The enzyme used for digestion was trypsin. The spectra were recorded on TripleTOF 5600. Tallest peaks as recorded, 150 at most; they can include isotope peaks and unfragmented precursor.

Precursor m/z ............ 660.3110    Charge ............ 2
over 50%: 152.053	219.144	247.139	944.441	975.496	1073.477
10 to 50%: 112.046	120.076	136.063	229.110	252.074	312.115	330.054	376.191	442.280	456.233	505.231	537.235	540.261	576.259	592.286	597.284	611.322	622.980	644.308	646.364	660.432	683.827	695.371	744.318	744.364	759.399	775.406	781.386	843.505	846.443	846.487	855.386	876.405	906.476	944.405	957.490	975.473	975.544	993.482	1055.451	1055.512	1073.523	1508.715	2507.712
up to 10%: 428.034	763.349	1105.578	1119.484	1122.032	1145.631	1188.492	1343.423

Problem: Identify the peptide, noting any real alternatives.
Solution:
1. FVEAEGFS[+79.9663]VVR (confidence 0.99)

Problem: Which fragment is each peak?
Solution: 540.26 = y4, 744.36 = y6, 944.44 = y8, 1073.48 = y9, 537.24 = y9++, 376.19 = b3, 576.26 = b5, 442.28 = y4-H3PO4, 646.36 = y6-H3PO4, 775.41 = y7-H3PO4, 855.39 = y7-H2O, 846.44 = y8-H3PO4, 975.50 = y9-H3PO4, 1055.45 = y9-H2O, 611.32 = p-H3PO4++